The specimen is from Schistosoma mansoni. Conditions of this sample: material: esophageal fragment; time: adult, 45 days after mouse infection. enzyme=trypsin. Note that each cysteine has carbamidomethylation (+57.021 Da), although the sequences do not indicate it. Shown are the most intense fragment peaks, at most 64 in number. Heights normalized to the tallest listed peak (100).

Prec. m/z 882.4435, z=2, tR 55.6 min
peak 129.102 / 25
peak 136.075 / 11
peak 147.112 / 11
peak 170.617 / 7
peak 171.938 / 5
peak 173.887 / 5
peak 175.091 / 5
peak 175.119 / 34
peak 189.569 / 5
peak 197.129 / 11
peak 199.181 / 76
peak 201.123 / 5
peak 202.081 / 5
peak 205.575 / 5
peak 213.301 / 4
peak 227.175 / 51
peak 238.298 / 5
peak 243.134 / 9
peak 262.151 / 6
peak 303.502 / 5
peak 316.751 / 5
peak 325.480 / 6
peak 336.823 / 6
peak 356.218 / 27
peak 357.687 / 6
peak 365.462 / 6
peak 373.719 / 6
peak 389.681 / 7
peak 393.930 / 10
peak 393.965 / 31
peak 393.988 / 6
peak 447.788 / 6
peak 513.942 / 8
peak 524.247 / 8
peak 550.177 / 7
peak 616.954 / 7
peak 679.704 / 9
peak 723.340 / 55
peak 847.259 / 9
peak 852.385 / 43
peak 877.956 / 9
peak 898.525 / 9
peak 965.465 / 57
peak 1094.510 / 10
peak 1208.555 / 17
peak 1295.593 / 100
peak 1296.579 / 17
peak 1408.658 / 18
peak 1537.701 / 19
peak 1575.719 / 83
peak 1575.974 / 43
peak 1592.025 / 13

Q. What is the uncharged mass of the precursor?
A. Result 1762.872 Da; calc: (m/z − 1.00728) × 2.

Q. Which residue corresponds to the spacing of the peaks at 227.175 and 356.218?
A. With a residue mass of 129.043, glutamate (E) matches the gap of 129.043.

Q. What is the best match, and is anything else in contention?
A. LIEISNELEAQYGER
Match confidence: 0.99
Other contenders: none in contention

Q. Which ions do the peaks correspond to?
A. 1295.593 [y11]; 199.181 [a2]; 965.465 [y8]; 723.340 [y6]; 227.175 [b2]; 852.385 [y7]; 175.119 [y1]; 356.218 [b3]; 1537.701 [y13]; 1408.658 [y12]; 1208.555 [y10]; 136.075 [immonium Y]; 1094.510 [y9]; 243.134 [int(IE)]; 524.247 [y4]; 202.081 [int(SN)]; 201.123 [int(IS)]